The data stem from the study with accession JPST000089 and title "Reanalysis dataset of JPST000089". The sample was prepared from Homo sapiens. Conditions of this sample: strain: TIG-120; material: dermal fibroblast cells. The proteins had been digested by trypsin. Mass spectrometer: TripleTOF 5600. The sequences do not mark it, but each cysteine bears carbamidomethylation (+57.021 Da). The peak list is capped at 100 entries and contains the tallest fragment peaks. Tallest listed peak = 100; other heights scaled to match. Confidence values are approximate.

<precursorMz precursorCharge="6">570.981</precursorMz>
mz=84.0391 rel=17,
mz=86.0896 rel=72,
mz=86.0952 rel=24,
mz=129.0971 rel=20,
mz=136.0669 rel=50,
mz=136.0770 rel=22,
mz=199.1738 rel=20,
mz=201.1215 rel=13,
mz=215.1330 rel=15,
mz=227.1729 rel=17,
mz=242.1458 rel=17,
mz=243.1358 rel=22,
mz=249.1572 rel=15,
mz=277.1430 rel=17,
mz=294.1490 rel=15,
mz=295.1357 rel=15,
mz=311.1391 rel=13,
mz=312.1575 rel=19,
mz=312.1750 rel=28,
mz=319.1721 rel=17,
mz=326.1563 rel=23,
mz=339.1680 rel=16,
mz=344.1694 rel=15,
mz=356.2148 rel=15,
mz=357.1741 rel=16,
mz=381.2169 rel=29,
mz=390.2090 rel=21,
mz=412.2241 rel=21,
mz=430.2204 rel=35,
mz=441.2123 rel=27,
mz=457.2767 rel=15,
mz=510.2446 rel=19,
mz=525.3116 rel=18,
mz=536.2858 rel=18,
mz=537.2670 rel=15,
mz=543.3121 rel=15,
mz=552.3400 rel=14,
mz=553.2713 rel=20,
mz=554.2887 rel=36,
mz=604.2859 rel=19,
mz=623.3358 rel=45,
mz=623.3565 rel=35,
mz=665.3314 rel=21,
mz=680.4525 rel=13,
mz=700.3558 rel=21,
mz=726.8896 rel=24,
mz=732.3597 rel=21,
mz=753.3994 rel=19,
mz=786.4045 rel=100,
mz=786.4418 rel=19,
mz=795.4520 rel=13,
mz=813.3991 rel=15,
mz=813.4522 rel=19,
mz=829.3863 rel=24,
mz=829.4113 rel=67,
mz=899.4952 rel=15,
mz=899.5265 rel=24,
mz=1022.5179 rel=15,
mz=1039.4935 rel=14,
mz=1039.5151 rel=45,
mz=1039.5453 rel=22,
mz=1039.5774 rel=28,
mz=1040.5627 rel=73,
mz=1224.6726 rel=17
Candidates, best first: {"STVAALLQNLYQPTGGQLLLDGKPLPQYEHR": "90%"}
Matched intensity: 18% | Bond coverage: 8 of 30 | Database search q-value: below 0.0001
Fragment annotation:
mz,ion
86.0952,immonium L/I
136.0770,immonium Y
312.1750,y2
412.2241,b5-H2O
441.2123,y3
525.3116,b6-H2O
543.3121,b6
604.2859,y4
726.8896,y12++
829.3863,y6
1022.5179,y8-NH3
1039.5453,y8
1224.6726,y10